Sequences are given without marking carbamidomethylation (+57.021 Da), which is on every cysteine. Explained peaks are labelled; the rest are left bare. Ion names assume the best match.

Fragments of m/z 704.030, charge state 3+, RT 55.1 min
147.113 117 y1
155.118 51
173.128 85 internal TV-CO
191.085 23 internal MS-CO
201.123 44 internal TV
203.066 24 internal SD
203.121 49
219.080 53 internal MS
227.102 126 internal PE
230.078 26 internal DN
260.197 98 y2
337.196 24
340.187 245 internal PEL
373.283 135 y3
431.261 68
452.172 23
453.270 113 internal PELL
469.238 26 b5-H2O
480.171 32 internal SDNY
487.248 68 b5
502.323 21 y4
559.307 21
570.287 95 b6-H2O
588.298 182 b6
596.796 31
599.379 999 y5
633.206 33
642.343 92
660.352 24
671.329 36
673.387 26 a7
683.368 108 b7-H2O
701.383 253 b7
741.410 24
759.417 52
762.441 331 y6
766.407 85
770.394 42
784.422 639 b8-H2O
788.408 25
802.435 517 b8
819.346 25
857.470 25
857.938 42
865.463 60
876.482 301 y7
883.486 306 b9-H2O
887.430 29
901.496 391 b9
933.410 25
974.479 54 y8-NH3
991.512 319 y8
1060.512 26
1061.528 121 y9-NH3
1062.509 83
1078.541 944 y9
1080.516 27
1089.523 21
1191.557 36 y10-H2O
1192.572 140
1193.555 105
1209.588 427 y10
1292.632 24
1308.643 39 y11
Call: AASKETITVMSDNYPELLK - confident, 99%
Mods: none | Cleavages seen: 14 of 18 | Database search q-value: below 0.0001 | Source protein: Phosphatidylinositol transfer protein SFH5 (SMACR_03640, A0A8S8ZAY3) | Taxon: Sordaria macrospora | Precursor neutral mass: 2109.068 Da

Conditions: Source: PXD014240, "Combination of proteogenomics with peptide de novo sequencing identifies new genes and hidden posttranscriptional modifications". The sample was prepared from Sordaria macrospora. Recorded for this sample: strain: R19027 (wild type); genotype: wild type; genome: PRJNA391581; material: mycelium; time: 7 days; medium: BMM liquid medium; method: trypsin digestion, pH 8. Protease for the digest: trypsin.